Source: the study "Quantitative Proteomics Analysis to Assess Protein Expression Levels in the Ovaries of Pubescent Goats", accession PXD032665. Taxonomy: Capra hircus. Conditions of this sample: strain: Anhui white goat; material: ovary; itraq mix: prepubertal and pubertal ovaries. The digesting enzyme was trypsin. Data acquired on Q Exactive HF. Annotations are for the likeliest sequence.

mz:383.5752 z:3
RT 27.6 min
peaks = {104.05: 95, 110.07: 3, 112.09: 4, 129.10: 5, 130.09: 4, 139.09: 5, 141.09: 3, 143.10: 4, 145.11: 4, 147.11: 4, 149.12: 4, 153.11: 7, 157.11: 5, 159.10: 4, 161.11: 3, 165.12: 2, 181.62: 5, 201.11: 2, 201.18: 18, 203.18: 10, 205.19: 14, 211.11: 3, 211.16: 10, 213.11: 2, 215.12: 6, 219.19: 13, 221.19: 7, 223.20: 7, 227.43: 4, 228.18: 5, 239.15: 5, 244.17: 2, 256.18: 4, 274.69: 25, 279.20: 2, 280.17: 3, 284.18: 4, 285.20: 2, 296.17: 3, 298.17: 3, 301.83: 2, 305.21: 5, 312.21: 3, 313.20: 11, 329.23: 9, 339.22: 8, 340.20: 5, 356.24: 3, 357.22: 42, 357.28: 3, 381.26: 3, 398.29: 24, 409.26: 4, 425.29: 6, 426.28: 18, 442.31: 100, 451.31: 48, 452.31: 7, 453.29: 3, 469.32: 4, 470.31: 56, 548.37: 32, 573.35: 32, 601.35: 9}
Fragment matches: 104.05 M immonium; 112.09 R-NH3 immonium; 228.18 a2; 239.15 b2-NH3; 256.18 b2; 274.69 y2 2+; 305.21 tag ion; 329.23 a3; 339.22 b3-H2O; 340.20 b3-NH3; 357.22 b3; 442.31 a4; 451.31 y1; 453.29 b4-NH3; 470.31 b4; 548.37 y2; 573.35 a5; 601.35 b5
Possible identities: {"RVTIMPK[+304.2054]": 0.95}
PTMs: an iTRAQ 8-plex tag on K7
Explained intensity: 65%
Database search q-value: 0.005
Order taken from the database: R1-V2